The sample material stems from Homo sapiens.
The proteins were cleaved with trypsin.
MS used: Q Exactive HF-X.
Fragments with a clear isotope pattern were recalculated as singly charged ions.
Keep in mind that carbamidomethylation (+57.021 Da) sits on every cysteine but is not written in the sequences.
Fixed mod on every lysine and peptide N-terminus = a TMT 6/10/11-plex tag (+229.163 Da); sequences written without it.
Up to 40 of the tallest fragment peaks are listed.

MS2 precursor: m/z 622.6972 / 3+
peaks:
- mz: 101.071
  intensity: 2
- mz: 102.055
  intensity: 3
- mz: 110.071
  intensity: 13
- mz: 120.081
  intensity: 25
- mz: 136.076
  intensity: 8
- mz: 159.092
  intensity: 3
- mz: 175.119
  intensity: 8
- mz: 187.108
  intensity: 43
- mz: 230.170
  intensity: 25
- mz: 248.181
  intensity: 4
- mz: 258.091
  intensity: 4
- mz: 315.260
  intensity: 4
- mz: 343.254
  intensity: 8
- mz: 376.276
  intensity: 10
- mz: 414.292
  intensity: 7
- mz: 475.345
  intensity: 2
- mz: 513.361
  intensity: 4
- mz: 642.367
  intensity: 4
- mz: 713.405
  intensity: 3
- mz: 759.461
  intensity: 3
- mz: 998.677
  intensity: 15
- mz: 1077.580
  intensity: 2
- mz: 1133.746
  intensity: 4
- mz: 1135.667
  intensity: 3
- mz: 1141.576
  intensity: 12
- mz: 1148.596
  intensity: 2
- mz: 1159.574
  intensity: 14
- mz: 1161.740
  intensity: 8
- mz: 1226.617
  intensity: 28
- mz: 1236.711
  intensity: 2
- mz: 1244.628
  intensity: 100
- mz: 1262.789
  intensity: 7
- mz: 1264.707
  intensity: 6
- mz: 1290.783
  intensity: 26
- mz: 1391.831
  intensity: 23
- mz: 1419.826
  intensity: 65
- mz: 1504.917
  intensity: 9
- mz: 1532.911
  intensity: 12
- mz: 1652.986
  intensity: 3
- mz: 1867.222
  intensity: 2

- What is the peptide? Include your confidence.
  - LAVQKYEELFPA, 0.99

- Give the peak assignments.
  101.071 → immonium Q
102.055 → immonium E
120.081 → immonium F
136.076 → immonium Y
187.108 → y2
230.170 → intact tag
315.260 → a1
343.254 → b1
414.292 → b2
513.361 → b3
998.677 → b5
1133.746 → a6
1161.740 → b6
1262.789 → a7
1290.783 → b7
1391.831 → a8
1419.826 → b8
1504.917 → a9
1532.911 → b9

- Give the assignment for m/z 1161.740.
  m/z 1161.740 represents b6, namely the first 6 residues (LAVQKY), charge 1+.